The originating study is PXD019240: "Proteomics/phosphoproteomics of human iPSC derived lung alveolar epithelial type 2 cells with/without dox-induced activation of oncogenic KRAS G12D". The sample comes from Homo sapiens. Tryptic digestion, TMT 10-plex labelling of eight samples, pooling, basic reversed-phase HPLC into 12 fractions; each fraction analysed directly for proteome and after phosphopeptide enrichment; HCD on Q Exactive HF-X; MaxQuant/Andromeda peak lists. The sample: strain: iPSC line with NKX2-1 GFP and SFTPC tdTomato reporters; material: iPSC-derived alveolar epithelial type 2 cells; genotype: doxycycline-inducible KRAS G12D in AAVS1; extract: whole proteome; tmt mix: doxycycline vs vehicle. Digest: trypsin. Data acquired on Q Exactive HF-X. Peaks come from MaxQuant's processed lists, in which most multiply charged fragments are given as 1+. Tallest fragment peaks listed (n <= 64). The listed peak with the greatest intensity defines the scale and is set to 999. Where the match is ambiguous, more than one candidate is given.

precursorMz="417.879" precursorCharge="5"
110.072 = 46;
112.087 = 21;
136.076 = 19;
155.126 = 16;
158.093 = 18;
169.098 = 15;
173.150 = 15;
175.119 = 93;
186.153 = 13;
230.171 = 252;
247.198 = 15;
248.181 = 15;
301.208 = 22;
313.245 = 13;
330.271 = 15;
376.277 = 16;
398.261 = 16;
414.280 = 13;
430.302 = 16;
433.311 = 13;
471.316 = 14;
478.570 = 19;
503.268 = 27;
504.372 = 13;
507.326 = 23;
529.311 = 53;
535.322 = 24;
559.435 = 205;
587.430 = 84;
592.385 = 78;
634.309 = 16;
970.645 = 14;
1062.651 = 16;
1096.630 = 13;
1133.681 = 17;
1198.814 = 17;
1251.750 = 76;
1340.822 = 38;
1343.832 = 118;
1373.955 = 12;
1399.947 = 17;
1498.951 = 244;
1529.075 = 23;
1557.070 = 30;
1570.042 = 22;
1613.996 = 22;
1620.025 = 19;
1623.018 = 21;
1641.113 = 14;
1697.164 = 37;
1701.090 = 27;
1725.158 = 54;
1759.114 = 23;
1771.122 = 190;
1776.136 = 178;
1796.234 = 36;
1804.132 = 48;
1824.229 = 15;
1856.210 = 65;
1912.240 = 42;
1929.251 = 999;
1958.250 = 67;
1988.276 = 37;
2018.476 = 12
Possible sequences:
#1 (+229.16)-K(+229.16)PAK(+229.16)SK(+229.16)PAVSR | high
Mods: a TMT 6/10/11-plex tag on the N-terminus, a TMT 6/10/11-plex tag on K1, a TMT 6/10/11-plex tag on K4 and a TMT 6/10/11-plex tag on K6
Molecular formula: C83[13C]16H173N21[15N]4O22
Explained intensity: 32%
Bond coverage: 5 of 10
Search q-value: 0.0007
Protein: Disks large-associated protein 4 (DLGAP4, Q9Y2H0)
Location: 932-942
Species: Homo sapiens
Neutral mass: 2084.359 Da
Identified fragments:
175.119 → y1
529.311 → y5
1498.951 → y10
587.430 → b1
1557.070 → b6
1725.158 → b8
1824.229 → b9
158.093 → y1-17
559.435 → a1
1529.075 → a6
1697.164 → a8
1796.234 → a9
414.280 → precursor-18^5
970.645 → internal-PAK(+229.16)SK(+229.16)
112.087 → imm R-17
230.171 → whole tag